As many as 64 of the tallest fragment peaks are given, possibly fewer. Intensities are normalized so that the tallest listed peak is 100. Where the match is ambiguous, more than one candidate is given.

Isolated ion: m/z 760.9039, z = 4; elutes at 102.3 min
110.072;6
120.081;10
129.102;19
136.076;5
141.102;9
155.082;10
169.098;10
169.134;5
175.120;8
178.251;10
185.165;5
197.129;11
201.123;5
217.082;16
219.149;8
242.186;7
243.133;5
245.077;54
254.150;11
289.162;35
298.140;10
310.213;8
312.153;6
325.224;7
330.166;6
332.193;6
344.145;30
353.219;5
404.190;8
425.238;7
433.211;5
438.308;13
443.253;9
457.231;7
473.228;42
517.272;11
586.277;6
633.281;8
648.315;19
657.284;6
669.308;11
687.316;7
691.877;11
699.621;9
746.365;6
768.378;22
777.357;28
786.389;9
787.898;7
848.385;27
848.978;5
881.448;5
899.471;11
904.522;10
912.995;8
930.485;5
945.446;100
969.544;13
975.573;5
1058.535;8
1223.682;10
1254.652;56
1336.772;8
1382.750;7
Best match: VFPGVVANEGVNLAVHAGEIHALLGEN(+0.98)GAGK
Confidence: about even, 55%
Could also be: none of these [about even, 45%]
Neutral mass: 3039.586 Da
Assigned peaks: y4 = 332.193 | y7 = 633.281 | y8 = 746.365 | y10 = 930.485 | y16++ = 787.898 | y1-H2O = 129.102 | y10-NH3++ = 457.231 | a2 = 219.149 | Imm-H = 110.072 | Imm-F = 120.081

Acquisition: The sample analysed here came from Moorella thermoacetica ATCC 39073. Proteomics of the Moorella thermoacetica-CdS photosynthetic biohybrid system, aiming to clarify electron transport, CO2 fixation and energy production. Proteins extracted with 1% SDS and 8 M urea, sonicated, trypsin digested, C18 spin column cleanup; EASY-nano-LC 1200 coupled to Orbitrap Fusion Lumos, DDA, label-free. Experimental condition: strain: ATCC 39073. The proteins were cleaved with trypsin. Spectra were acquired by HCD fragmentation; the instrument was Orbitrap Fusion Lumos.